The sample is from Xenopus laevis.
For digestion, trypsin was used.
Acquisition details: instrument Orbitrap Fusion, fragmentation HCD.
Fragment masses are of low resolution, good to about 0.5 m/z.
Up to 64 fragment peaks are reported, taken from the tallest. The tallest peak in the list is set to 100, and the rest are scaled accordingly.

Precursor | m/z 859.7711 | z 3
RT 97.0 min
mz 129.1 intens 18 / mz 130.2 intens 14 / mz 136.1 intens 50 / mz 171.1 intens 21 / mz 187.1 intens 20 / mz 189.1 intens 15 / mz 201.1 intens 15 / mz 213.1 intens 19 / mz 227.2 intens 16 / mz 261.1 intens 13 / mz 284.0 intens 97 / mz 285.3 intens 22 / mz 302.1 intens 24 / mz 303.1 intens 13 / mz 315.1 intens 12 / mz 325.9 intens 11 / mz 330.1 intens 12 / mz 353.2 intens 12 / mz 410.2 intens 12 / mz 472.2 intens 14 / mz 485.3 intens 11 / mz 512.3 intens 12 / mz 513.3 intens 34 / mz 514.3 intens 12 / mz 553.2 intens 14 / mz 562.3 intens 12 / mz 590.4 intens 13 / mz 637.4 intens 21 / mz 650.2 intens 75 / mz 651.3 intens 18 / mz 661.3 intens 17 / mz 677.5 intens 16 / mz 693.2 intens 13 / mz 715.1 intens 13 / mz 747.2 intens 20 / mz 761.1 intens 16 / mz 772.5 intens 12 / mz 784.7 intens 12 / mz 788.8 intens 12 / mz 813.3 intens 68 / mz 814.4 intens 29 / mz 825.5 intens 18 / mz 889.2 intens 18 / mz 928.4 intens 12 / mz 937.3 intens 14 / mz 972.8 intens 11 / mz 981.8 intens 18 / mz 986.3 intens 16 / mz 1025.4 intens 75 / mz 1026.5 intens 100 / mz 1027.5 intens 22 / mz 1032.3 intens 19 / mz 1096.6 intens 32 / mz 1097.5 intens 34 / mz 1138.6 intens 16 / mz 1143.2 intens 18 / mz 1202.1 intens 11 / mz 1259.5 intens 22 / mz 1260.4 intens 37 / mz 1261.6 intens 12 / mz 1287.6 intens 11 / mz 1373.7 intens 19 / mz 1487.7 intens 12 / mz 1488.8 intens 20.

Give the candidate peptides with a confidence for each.
STLINSLFLTDLYAPDYPGPSHR
Confidence: very high, 99%

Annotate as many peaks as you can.
284.0 = b3-H2O; 1025.4 = y9; 650.2 = y6; 813.3 = y7; 136.1 = imm(Y); 513.3 = y9²⁺; 1096.6 = y10; 814.4 = y7+i; 302.1 = b3; 1259.5 = y11; 825.5 = b15²⁺; 981.8 = y17²⁺; 651.3 = y6+i; 1138.6 = y20²⁺; 189.1 = b2; 553.2 = y5; 1487.7 = y13; 928.4 = y8; 1202.1 = b22²⁺

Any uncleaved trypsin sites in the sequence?
No missed cleavages.

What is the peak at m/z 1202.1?
The annotation at m/z 1202.1 is b22²⁺, which stands for the first 22 residues (STLINSLFLTDLYAPDYPGPSH), charge 2+.

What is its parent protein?
Septin-7 (septin7, Q6GLZ5), residues 45 to 67; number of other genes with the same peptide: 2.